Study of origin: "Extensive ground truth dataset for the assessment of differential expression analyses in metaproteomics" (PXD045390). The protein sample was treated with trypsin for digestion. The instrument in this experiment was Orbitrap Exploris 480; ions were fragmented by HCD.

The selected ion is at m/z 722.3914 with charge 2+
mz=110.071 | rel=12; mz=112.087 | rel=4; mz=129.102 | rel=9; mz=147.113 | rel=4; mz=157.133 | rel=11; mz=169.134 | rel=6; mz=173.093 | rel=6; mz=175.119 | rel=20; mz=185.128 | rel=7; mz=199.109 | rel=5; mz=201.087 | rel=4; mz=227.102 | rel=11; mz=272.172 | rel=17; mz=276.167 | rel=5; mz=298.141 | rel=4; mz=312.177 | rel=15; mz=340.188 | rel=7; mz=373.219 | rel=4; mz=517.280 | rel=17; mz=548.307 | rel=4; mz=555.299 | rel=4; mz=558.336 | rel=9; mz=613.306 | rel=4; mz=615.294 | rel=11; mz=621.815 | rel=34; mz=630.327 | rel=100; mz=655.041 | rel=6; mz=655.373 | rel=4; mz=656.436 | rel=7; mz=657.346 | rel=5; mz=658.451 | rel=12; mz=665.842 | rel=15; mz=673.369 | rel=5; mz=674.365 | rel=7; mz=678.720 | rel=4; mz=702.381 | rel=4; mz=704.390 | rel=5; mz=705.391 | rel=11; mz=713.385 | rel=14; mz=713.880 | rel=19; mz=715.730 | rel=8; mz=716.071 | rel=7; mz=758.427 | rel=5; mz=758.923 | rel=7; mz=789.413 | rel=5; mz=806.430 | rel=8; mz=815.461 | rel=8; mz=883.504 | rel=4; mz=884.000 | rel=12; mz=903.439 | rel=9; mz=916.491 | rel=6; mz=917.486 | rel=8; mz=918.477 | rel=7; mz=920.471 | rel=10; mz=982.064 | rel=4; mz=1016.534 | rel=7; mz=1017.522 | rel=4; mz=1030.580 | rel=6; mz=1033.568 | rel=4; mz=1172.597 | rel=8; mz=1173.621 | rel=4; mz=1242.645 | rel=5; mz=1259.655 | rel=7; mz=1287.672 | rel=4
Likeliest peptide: LAPELNSFSGRPR
Posterior probability: 99%
Mods: none; Calculated monoisotopic mass: 1442.7630 Da; Intensity explained: 59%; Cleavages seen: 7 of 12
Peak assignments: {"112.087": "imm. R-17", "157.133": "a2", "175.119": "y1", "185.128": "b2", "199.109": "int(PE-28)", "227.102": "int(PE)", "272.172": "y2", "298.141": "int(APE)", "340.188": "int(PEL)", "517.280": "y9^2", "555.299": "y5-17", "621.815": "y11-17^2", "630.327": "y11^2", "657.346": "y12-17^2", "665.842": "y12^2", "702.381": "y6-17", "713.385": "p-18^2", "713.880": "p-17^2", "789.413": "y7-17", "806.430": "y7", "903.439": "y8-17", "920.471": "y8", "1016.534": "y9-17", "1033.568": "y9", "1172.597": "b11", "1242.645": "y11-17", "1259.655": "y11"}